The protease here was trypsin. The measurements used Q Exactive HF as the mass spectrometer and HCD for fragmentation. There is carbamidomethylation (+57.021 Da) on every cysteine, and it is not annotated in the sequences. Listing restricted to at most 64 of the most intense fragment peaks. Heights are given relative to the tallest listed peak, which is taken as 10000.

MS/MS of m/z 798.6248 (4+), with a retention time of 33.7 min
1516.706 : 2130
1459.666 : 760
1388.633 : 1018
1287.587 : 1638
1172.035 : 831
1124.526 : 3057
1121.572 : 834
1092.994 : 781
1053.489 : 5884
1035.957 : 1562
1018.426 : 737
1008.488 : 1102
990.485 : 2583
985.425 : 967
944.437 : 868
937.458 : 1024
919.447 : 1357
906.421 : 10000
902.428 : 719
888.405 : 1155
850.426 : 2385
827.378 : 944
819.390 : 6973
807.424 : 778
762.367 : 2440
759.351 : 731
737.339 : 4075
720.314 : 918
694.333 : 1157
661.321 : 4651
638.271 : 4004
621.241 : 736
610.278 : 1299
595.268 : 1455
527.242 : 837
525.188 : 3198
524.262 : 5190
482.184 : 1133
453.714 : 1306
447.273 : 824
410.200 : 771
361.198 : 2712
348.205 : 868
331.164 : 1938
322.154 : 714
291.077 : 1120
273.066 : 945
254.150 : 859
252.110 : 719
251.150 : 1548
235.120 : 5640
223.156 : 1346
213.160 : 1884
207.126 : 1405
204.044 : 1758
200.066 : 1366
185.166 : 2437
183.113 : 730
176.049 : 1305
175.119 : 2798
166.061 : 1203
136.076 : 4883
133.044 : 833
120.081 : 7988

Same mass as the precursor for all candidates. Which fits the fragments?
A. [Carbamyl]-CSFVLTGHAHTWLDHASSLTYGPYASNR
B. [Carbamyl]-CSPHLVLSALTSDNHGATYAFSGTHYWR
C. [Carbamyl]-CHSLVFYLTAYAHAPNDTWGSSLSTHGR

Chosen: B ([Carbamyl]-CSPHLVLSALTSDNHGATYAFSGTHYWR).

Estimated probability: 90%
Fragment assignments: {"immonium F": 120.081, "immonium C(cam)": 133.044, "immonium Y": 136.076, "y(1)": 175.119, "a(1)": 176.049, "internal LV-CO": 185.166, "b(1)": 204.044, "internal LV": 213.160, "internal HL-CO": 223.156, "internal PH": 235.120, "internal HL": 251.150, "internal NH": 252.110, "b(2)-H2O": 273.066, "b(2)": 291.077, "internal SPH": 322.154, "y(4)++": 331.164, "internal PHL": 348.205, "y(2)": 361.198, "y(6)++": 410.200, "internal PHLV": 447.273, "y(7)++": 453.714, "y(3)": 524.262, "b(4)": 525.188, "y(8)++": 527.242, "a(5)": 610.278, "b(5)": 638.271, "y(4)": 661.321, "b(6)": 737.339, "y(5)": 762.367, "y(6)": 819.390, "y(14)++": 827.378, "b(7)": 850.426, "y(7)-H2O": 888.405, "b(17)++": 902.428, "y(7)": 906.421, "b(8)-H2O": 919.447, "b(8)": 937.458, "b(26)+++": 944.437, "y(17)++": 985.425, "b(9)-H2O": 990.485, "b(9)": 1008.488, "y(18)++": 1035.957, "y(8)": 1053.489, "b(10)": 1121.572, "y(9)": 1124.526, "y(10)": 1287.587, "y(11)": 1388.633, "y(12)": 1459.666, "y(13)": 1516.706}